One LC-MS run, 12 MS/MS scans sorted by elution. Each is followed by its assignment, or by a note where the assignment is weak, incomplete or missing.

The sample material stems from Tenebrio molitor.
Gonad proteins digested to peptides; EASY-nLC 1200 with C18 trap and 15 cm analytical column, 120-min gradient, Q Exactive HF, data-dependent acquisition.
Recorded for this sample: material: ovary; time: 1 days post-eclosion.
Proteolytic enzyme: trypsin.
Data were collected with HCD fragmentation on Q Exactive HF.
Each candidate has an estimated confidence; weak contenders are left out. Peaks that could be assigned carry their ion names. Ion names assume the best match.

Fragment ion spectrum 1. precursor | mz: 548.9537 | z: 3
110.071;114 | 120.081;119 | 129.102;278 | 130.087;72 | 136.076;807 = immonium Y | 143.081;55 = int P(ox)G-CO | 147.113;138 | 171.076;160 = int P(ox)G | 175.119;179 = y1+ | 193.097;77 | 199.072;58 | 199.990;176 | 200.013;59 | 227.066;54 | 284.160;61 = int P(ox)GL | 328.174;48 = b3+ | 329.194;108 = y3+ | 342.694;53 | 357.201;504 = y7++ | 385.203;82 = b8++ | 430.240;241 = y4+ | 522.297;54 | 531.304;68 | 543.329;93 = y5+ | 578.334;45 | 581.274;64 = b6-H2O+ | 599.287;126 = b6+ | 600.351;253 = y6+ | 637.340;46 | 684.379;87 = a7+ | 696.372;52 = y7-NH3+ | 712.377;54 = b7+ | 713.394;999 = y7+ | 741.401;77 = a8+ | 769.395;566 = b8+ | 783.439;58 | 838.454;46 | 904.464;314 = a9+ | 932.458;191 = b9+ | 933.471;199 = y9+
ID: NGRP(ox)GTIGYP(ox)GLTGPR [fair, 70%] or something unlisted [speculative, 30%]

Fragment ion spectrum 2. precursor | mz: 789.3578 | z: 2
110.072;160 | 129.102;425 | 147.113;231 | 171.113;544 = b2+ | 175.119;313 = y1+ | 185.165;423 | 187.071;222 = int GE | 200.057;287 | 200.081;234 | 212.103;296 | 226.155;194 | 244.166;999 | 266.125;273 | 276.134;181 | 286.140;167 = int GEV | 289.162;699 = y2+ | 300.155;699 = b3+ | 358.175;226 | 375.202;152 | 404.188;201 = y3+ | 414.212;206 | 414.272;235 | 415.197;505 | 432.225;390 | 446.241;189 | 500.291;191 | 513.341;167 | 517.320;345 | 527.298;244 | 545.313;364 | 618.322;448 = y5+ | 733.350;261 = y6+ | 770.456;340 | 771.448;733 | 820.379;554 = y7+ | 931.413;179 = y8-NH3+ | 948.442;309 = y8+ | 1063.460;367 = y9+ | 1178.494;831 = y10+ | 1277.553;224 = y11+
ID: LGEVDDQSDTLDNR as its M+1 isotope [firm, 99%]
Monoisotopic mass: 1575.7013 Da
Taxon: Tenebrio molitor

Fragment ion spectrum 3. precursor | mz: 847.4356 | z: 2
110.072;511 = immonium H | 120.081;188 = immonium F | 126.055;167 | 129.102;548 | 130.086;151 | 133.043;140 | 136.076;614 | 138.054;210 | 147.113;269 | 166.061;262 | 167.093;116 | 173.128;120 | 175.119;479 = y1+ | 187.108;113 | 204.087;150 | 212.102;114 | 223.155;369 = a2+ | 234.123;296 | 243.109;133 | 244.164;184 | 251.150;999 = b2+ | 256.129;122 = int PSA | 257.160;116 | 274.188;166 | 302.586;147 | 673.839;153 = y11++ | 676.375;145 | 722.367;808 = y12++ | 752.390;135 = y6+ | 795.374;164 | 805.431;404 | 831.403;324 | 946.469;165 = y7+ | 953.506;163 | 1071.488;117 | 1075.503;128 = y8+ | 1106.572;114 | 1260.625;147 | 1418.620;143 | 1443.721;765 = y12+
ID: LHPSALEH(cam)FETSLR [tentative, 40%] or something unlisted [tentative, 60%]

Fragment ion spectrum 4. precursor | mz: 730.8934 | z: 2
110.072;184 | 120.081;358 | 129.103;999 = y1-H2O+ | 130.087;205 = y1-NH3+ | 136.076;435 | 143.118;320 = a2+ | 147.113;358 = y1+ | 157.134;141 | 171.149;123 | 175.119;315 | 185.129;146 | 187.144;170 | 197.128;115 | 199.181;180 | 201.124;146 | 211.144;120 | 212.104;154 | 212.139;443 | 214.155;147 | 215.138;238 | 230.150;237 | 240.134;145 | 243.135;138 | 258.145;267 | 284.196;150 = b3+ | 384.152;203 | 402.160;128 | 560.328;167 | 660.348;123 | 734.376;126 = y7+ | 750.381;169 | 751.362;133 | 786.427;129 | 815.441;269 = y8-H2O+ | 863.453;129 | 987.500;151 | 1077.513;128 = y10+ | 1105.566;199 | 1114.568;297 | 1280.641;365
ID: LGIVDEVNGESSLK as its M+1 isotope [fair, 65%] or VVNREIC(cam)QITTK [speculative, 15%] or something unlisted [speculative, 20%]

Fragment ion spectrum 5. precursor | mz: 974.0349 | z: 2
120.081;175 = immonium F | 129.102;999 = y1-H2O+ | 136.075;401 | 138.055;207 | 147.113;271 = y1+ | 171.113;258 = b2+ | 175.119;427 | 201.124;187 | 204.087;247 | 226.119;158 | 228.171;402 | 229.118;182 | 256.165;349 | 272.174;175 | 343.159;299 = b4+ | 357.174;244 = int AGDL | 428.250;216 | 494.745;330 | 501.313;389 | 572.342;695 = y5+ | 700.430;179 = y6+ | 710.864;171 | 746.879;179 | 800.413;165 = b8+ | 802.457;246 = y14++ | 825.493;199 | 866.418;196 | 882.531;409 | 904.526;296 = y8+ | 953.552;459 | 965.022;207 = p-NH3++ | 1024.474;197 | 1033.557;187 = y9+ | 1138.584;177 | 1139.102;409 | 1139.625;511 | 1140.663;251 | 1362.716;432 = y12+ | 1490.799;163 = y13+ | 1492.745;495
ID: VAGDLKSELEGFKPTNLK as its M+1 isotope [firm, 99%]
Monoisotopic mass: 1945.0520 Da
Taxon: Tenebrio molitor

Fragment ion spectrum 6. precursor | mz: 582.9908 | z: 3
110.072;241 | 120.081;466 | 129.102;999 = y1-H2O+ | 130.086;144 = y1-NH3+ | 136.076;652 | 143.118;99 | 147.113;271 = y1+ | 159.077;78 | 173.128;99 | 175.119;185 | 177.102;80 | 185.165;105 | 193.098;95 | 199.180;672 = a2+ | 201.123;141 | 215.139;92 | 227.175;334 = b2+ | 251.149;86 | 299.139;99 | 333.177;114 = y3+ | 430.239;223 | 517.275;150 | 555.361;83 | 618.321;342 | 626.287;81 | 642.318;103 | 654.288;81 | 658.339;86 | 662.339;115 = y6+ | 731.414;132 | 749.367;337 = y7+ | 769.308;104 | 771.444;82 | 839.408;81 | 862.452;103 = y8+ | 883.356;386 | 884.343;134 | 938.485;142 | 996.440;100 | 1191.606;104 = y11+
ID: LLAEKTDLLSSLEGEK as its M+1 isotope [good, 90%]
Monoisotopic mass: 1744.9458 Da
Taxon: Tenebrio molitor

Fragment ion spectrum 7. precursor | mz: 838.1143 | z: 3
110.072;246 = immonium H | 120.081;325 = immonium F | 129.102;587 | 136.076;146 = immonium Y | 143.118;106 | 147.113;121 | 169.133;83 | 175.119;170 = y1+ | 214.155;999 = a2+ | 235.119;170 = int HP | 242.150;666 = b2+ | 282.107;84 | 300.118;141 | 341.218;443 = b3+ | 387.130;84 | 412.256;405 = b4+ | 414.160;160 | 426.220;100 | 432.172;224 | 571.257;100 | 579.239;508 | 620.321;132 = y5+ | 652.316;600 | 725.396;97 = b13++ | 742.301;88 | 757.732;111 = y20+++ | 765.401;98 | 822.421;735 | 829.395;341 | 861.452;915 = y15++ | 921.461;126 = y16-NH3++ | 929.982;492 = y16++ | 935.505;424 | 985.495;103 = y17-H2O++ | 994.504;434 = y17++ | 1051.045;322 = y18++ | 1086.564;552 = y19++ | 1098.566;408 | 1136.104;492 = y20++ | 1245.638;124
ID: (cam)-AIVAIEHPSEVFVISSRPYGQR [speculative, 35%] or something unlisted [fair, 65%]

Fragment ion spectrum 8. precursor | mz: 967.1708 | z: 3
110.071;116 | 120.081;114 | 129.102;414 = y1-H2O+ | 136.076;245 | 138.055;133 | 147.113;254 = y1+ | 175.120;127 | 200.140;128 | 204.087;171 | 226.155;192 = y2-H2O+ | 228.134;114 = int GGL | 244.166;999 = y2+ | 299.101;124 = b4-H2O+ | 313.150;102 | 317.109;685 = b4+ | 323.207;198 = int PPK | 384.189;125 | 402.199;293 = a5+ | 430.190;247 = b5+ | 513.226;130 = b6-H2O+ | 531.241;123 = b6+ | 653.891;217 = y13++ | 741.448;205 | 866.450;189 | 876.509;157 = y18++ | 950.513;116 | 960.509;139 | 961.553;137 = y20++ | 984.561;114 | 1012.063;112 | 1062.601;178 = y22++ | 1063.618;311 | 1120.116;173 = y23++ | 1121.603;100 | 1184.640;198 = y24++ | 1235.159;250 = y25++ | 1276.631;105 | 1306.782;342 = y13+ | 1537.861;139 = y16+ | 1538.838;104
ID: DSGGLTEDTTGITISGSPPKPTTISGAIPK as its M+1 isotope [good, 90%]
Monoisotopic mass: 2897.4870 Da
Taxon: Tenebrio molitor

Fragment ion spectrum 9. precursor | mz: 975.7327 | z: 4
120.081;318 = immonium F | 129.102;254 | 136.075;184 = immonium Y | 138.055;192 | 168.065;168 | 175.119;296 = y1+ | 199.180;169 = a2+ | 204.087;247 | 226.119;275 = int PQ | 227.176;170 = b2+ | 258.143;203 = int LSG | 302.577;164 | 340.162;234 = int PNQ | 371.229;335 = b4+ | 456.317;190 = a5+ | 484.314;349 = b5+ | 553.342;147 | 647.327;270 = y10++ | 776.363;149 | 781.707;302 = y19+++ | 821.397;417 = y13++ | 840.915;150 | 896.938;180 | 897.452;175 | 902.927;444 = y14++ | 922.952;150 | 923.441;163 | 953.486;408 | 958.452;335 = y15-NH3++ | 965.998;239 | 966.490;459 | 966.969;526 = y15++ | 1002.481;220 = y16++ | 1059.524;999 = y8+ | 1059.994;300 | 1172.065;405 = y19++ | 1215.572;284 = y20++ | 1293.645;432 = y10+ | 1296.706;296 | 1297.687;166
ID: LLSGILSPNQNQGFSPQNAQYGQYPHPQQQFQQR as its M+1 isotope [good, 85%] or something unlisted [speculative, 15%]
Monoisotopic mass: 3897.8935 Da
Taxon: Tenebrio molitor

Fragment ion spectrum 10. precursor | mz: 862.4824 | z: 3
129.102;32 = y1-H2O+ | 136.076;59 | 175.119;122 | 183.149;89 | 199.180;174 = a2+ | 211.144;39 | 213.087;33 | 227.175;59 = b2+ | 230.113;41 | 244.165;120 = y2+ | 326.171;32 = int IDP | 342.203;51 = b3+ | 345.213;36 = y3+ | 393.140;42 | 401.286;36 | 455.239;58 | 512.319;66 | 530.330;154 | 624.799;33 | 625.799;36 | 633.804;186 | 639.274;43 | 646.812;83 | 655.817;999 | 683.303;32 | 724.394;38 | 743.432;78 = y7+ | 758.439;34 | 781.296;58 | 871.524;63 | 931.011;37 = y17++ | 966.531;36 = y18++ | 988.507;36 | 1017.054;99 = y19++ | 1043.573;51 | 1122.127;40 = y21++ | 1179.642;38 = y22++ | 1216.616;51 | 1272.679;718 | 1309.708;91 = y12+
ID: IIDPITASTLLHPQNQVPSTLTPK as its M+1 isotope [good, 90%]
Monoisotopic mass: 2583.4272 Da
Taxon: Tenebrio molitor

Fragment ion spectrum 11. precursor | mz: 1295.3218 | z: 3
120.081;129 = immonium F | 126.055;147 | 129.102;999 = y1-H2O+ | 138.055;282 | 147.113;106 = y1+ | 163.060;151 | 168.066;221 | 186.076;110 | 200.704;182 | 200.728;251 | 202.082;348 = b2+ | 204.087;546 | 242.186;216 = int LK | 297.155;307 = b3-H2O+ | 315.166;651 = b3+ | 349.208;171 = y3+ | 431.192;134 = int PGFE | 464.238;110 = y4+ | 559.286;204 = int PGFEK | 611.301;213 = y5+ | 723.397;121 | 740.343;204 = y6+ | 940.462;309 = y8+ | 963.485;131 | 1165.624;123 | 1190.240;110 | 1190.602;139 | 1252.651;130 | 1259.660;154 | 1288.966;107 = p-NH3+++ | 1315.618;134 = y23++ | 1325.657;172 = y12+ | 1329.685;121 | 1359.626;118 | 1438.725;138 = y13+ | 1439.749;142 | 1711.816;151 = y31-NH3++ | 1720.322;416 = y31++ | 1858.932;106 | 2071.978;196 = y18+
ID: NSLKPSTPLNISPGFEKPEYEDLGNTISLEFDTTK as its M+2 isotope [good, 90%]
Monoisotopic mass: 3880.9258 Da

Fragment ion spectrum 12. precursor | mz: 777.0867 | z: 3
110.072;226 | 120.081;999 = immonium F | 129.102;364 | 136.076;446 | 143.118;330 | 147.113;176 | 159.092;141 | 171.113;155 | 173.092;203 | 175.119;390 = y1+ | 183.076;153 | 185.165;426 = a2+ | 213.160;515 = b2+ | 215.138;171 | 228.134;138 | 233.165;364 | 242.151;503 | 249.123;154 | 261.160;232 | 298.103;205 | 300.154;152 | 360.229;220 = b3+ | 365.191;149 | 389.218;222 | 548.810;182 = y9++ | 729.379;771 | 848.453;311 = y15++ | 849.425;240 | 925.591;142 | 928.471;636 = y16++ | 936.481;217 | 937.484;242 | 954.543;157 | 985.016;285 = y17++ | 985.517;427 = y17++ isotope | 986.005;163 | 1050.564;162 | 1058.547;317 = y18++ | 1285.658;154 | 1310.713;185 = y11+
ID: VLFIC(cam)TANVVDTIPEPLRDR as its M+1 isotope [good, 90%]
Monoisotopic mass: 2327.2308 Da
Taxon: Tenebrio molitor